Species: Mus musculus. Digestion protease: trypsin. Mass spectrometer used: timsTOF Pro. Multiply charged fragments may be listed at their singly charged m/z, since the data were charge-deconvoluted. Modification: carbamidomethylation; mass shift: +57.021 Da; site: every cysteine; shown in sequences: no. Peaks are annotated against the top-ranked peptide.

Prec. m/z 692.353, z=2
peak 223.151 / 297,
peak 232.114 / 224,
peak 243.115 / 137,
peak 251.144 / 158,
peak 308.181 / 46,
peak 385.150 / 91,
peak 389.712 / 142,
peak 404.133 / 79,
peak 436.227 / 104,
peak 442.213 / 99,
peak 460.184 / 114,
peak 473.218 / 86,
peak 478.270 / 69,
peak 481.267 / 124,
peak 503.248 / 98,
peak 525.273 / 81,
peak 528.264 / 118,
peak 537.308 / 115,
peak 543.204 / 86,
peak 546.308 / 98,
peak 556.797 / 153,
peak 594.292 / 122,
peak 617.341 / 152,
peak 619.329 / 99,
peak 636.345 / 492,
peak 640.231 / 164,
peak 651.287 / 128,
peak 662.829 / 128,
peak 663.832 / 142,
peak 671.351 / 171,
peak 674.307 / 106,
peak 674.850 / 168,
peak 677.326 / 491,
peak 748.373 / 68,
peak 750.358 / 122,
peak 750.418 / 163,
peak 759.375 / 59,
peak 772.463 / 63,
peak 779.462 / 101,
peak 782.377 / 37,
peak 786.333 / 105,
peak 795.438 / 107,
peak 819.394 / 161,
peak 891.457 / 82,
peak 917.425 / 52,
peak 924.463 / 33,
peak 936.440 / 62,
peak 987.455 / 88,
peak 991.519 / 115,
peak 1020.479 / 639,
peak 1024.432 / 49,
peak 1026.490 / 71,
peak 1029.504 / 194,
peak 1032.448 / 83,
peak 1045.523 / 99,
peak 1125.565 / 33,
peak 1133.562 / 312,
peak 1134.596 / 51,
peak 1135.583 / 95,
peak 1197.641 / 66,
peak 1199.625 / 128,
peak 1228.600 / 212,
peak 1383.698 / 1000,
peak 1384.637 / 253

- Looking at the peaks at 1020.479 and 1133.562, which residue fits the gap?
  Observed 113.083, residue mass 113.084, matched to leucine or isoleucine (L/I).

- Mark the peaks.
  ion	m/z
y6	677.33
y7	748.37
y8	819.39
y10	1020.48
y11	1133.56
b4	478.27
b6	636.35
b8 2+	389.71
b6-NH3	619.33
precursor	1383.70
int AQME	460.18

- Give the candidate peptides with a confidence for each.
  HIINSAAAQMEAK
Est. probability: 99%

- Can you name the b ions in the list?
  b4, b6 and b8.